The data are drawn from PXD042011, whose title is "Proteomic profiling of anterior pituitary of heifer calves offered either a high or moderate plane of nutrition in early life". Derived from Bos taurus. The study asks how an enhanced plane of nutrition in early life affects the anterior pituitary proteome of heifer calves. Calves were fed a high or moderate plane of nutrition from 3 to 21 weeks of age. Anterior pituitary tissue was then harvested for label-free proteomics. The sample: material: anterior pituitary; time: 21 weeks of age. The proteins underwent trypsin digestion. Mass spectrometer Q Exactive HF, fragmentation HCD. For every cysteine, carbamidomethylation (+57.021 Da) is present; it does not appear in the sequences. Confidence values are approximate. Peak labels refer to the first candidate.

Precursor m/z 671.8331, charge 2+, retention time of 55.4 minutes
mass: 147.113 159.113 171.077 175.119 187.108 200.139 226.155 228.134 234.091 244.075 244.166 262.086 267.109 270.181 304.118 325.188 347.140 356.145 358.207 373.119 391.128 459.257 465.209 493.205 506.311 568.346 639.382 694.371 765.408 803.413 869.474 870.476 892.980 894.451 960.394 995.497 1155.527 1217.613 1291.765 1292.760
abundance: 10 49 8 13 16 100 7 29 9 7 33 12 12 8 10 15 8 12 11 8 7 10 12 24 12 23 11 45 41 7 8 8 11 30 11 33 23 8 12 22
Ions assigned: {"y(1) +K": 147.11, "y(8)": 960.39, "b(3) +VGL": 270.18}
Sequence: VGLLDSTTYMDK 90%
Modified residues: none | Precursor mass error: +2.3 ppm | Matched intensity: 4% | Taxon: Bos taurus | Measured neutral mass: 1341.652 Da | Stretches of unproven order: V1-L3, D5-D11